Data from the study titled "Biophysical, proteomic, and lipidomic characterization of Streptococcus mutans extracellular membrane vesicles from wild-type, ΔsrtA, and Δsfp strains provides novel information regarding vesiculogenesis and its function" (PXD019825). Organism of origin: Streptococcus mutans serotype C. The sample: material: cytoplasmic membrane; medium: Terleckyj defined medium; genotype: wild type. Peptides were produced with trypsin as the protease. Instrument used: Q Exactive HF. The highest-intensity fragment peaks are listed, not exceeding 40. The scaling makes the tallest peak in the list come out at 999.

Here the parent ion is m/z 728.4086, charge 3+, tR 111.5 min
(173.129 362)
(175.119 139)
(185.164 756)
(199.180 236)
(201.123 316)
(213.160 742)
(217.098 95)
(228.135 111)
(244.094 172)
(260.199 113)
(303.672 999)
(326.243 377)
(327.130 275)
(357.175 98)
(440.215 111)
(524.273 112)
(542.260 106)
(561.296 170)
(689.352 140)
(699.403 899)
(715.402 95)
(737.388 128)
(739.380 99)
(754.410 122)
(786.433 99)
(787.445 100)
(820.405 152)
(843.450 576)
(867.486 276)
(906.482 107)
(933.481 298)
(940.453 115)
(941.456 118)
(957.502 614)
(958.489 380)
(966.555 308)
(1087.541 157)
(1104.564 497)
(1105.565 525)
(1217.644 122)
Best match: VILINEGQVLFNGSPNDLLK (very strong, 99%)
Molecular formula: C99H163N25O30; Calculated mass: 2182.1998 Da; Precursor error: +1.9 ppm; Matched intensity: 61%; Cleavages seen: 10 of 19; Source protein: Putative ABC transporter ATP-binding protein SMU_1934c (sdcBA, Q93D97); Protein positions: 216-235; Protein's organism: Streptococcus mutans; Measured neutral mass: 2182.204 Da; Stretches of unproven order: V1-I2, I4-Q8, P15-L18, L19-K20
Marked peaks: 260.199 y2 | 699.403 y6 | 786.433 y7 | 843.450 y8 | 957.502 y9 | 1104.564 y10 | 1217.644 y11 | 213.160 b2 | 326.243 b3 | 867.486 b8 | 966.555 b9 | 1087.541 y10-NH3 | 185.164 a2 | 228.135 IN internal | 244.094 NE internal | 327.130 PND internal | 357.175 INE internal | 440.215 PNDL internal | 1105.565 y10 13C